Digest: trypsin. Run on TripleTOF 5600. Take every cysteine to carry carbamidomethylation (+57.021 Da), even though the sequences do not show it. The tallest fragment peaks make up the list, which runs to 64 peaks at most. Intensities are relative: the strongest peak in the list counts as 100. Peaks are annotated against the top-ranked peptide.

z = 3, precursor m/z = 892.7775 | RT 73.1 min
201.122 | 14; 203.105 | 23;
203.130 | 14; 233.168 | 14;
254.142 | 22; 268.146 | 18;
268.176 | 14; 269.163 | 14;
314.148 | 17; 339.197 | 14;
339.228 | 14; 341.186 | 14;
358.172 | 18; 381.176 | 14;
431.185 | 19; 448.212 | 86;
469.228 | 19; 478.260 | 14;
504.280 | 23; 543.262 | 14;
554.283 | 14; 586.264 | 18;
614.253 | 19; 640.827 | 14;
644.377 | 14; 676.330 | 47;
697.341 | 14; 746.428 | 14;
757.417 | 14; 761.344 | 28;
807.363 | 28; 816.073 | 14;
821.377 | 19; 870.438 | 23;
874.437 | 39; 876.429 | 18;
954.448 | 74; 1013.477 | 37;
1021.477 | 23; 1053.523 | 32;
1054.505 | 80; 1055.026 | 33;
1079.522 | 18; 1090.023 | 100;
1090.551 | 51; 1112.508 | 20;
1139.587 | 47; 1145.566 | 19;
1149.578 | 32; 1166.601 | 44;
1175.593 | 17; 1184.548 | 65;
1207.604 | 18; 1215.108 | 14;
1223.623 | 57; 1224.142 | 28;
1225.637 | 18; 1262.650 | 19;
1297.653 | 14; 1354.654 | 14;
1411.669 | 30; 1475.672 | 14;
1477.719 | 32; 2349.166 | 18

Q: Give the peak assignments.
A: 448.21 y4 | 676.33 y6 | 807.36 y7 | 954.45 y8 | 1053.52 y9 | 1166.60 y10 | 1477.72 y13 | 1054.51 y18^2 | 1090.02 y19^2 | 1139.59 y20^2 | 2349.17 y21 | 1223.62 y22^2 | 431.19 y4-NH3 | 1149.58 y10-NH3 | 1215.11 y22-NH3^2 | 381.18 b4-H2O | 203.11 a2 | 586.26 int(PAVASC)

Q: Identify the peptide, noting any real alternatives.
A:
1. TEPAVASCVQRPVDLVFMLDGSER (0.98)